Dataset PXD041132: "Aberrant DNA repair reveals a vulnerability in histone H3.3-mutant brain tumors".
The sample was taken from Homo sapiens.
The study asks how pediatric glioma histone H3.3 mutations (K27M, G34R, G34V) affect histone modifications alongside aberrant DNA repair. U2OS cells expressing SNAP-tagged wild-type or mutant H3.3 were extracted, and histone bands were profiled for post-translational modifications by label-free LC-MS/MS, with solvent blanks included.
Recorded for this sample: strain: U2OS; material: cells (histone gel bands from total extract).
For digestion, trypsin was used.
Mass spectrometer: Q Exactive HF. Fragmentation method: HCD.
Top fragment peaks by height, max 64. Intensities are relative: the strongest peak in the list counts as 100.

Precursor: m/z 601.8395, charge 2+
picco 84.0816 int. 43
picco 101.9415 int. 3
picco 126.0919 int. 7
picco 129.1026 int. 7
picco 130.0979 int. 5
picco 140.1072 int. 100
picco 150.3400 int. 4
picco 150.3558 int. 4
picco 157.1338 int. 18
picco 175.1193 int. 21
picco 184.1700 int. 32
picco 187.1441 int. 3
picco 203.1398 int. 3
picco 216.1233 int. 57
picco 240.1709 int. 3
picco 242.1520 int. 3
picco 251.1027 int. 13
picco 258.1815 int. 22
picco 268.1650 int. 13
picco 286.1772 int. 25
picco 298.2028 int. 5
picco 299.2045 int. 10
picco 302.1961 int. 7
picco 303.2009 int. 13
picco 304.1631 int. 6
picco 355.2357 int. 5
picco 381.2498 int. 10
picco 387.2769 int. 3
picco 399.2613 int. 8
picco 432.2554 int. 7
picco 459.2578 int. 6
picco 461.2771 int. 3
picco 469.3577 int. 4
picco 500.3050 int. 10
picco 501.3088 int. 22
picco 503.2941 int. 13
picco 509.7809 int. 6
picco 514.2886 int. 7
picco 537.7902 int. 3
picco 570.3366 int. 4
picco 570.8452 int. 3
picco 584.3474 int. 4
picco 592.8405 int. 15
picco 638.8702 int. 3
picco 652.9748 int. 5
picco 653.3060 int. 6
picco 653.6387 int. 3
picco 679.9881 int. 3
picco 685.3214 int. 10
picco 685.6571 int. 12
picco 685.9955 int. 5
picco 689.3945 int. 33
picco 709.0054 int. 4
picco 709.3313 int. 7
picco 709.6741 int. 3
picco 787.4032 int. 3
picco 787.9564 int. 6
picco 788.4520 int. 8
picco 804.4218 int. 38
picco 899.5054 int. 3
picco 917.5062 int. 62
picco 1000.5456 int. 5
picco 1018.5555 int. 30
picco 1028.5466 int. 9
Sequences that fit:
#1 K[+56.0262]TLDSVAKER (strong)
Modifications: propionylation on K1
Monoisotopic mass: 1201.6667 Da
Mass error: -1.8 ppm
Matched intensity: 49%
Bond coverage: 8 of 9
Protein: Prelamin-A/C (LMNA, P02545)
Marked peaks: 84.0816 is imm K-NH3, 157.1338 is a1, 175.1193 is y1, 258.1815 is a2, 268.1650 is b2-H2O, 286.1772 is b2, 304.1631 is y2, 381.2498 is b3-H2O, 399.2613 is b3, 432.2554 is y3, 459.2578 is y8^2+, 503.2941 is y4, 509.7809 is y9^2+, 514.2886 is b4, 584.3474 is y5-H2O, 592.8405 is prec-H2O^2+, 689.3945 is y6, 787.4032 is y7-NH3, 804.4218 is y7, 917.5062 is y8, 1000.5456 is y9-H2O, 1018.5555 is y9